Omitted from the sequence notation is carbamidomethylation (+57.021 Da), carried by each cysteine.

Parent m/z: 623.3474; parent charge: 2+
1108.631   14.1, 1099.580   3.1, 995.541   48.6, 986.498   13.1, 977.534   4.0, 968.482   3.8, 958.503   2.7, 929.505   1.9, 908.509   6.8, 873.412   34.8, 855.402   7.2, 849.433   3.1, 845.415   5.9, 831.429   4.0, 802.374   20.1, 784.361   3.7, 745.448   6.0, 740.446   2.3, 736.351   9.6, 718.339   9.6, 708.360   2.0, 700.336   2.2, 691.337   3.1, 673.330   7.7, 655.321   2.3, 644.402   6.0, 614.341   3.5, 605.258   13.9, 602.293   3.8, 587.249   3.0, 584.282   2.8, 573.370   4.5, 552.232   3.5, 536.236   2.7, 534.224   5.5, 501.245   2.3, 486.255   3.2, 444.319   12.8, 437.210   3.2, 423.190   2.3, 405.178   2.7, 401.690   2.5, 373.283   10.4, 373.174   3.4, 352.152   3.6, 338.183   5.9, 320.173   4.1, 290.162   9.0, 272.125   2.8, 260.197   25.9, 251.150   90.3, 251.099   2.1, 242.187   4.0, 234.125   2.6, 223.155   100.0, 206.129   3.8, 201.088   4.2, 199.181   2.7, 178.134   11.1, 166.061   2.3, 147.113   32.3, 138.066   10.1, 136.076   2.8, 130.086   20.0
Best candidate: HLSYTAEALLK - 99%
Chemical formula: C57H92N14O17
Monoisotopic mass: 1244.6765 Da
Matched intensity: 82%
Bonds covered: 10 of 10
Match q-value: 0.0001
Protein: Perilipin (692833, Q2F665)
Stretches of unproven order: none
Assignments: 223.155 (a2); 251.150 (b2); 995.541 (y9); 873.412 (b8); 147.113 (y1); 260.197 (y2); 802.374 (b7); 130.086 (y1-NH3); 1108.631 (y10); 986.498 (b9); 444.319 (y4); 373.283 (y3); 673.330 (b6); 855.402 (b8-H2O); 908.509 (y8); 745.448 (y7); 644.402 (y6); 338.183 (b3); 845.415 (a8); 201.088 (int(AE)); 320.173 (b3-H2O); 977.534 (y9-H2O); 242.187 (y2-H2O); 968.482 (b9-H2O); 602.293 (b5); 784.361 (b7-H2O); 352.152 (int(SYT)); 614.341 (parent-H2O^2+); 373.174 (int(TAEA)); 437.210 (b8^2+); 1099.580 (b10); 136.076 (Imm-Y); 272.125 (int(AEA)); 584.282 (b5-H2O); 958.503 (a9); 401.690 (b7^2+); 501.245 (b4); 423.190 (int(SYTA)); 655.321 (b6-H2O)

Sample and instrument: Species sampled: Bombyx mori. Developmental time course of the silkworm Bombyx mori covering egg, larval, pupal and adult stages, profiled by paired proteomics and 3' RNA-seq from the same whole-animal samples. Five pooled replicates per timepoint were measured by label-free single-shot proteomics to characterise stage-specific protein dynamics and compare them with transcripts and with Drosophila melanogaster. Experimental condition: material: whole animal; time: egg, freshly laid (white); stage: egg. The peptides result from digestion with trypsin. The instrument was Orbitrap Exploris 480, and the fragmentation method was HCD.